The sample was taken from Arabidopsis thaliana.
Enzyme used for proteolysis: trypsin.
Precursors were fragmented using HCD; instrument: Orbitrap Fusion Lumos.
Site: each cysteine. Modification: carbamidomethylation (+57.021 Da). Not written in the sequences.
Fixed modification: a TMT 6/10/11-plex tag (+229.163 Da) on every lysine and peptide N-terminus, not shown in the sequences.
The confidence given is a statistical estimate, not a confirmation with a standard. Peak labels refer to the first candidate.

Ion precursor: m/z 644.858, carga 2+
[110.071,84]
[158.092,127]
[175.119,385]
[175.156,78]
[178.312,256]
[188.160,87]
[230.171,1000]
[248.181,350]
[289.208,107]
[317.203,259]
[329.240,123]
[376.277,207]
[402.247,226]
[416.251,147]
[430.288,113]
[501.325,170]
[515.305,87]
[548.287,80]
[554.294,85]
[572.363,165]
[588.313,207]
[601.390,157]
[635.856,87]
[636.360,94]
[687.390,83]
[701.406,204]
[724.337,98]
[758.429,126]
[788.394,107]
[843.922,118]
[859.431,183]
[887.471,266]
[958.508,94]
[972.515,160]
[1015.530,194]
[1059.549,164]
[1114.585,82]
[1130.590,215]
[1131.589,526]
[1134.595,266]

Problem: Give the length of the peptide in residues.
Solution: A total of 11 residues.

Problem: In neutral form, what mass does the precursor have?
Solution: By the relation M = (m/z − 1.00728) × 2, M is 1287.701 Da.

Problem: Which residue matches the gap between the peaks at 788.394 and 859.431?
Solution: The residue matching the gap of 71.037 is alanine (A), residue mass 71.037.

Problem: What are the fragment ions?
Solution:
mz,ion
158.092,y1-NH3
175.119,y1
230.171,tag ion
289.208,a1
317.203,b1
402.247,y4
430.288,b2
501.325,b3
572.363,b4
588.313,y6
635.856,precursor-H2O++
636.360,precursor-H2O++ M+1
701.406,b5
758.429,b6
788.394,y8
859.431,y9
887.471,b7
958.508,b8
972.515,y10
1015.530,b9

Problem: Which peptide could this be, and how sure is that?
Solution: SLAAEGEAGVR 0.99

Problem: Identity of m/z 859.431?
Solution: You are looking at y9 at m/z 859.431, which corresponds to the last 9 residues (AAEGEAGVR), charge 1+.

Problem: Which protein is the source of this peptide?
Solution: Glycolate oxidase 1 (GLO1, Q9LRR9), residues 314 to 324 (other genes whose proteins hold it: 5).

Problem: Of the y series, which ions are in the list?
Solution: y1, y4, y6, y8, y9 and y10.

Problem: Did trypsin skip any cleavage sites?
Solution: No site was missed.